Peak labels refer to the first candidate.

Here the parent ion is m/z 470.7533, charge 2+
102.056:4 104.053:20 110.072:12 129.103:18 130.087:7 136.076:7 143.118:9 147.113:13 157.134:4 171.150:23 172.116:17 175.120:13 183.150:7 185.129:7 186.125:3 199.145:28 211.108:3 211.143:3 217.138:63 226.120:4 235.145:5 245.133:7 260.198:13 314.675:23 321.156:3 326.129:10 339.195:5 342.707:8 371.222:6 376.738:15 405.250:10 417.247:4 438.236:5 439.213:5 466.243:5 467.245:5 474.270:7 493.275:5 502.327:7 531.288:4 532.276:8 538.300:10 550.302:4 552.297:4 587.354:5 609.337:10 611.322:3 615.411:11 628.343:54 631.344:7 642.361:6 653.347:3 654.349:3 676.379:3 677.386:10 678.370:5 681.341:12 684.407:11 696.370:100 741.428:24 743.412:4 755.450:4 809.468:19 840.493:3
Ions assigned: 696.370 -> y6, 217.138 -> a2, 104.053 -> immonium M, 175.120 -> y1, 538.300 -> y4, 609.337 -> y5, 245.133 -> b2, 136.076 -> immonium Y, 321.156 -> y2-17
Sequence: MISASIYR - very high
PTMs: none
Theoretical neutral mass: 939.4848 Da
Precursor error: +7.7 ppm
Explained intensity: 32%
Bonds covered: 4 of 7
From protein: Uncharacterized protein (DVU_3273, Q726A0)
Measured neutral mass: 939.492 Da
Order not fixed by the main ion series: M1-I2, S5-Y7
Likely also present: MGHLLELK/2 at m/z 470.77, with 147.113 -> y1, 260.198 -> y2, 326.129 -> b3, 439.213 -> b4, 502.327 -> y4, 552.297 -> b5, 615.411 -> y5, 681.341 -> b6

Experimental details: Species listed for the study: Nitratidesulfovibrio vulgaris str. Hildenborough and Methanococcus maripaludis S2. The sample: material: whole cells; medium: CCMA medium, anaerobic, 37 °C; time: stationary phase. Protein digestion was performed with trypsin. Acquired on Orbitrap Exploris 480 with HCD.